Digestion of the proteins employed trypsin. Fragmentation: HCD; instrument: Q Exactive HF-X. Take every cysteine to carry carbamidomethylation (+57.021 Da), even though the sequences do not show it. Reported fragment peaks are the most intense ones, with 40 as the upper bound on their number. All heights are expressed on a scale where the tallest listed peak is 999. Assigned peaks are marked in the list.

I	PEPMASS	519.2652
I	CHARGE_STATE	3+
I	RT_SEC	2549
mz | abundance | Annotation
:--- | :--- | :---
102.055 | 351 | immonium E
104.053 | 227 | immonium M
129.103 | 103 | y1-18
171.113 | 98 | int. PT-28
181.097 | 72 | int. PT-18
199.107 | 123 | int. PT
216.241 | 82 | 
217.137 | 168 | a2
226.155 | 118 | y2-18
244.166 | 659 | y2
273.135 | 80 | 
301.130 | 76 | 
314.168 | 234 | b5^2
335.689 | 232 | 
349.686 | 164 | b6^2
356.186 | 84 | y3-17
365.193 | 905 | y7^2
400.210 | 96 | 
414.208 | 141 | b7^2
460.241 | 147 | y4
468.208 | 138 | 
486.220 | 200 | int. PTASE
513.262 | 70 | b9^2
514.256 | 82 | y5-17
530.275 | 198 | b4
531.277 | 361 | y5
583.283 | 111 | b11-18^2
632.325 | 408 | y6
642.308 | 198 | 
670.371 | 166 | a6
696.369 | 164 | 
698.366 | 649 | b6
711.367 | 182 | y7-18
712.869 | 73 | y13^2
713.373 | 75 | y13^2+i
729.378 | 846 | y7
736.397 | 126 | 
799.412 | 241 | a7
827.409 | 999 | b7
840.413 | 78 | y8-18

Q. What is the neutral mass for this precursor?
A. 1554.774 Da, obtained as 3 × (m/z − 1.00728).

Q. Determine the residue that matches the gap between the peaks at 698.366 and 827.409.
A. Taking the difference yields 129.043, in agreement with glutamate (E), residue mass 129.043.

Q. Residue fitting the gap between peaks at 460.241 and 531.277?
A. Spacing 71.036 -> alanine (A), residue mass 71.037.

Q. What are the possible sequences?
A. MLREPAEPTASEPK
Est. probability: 99%
Other candidates: none

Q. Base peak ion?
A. Ion b7 is the peak at m/z 827.409: the first 7 residues (MLREPAE), charge 1+.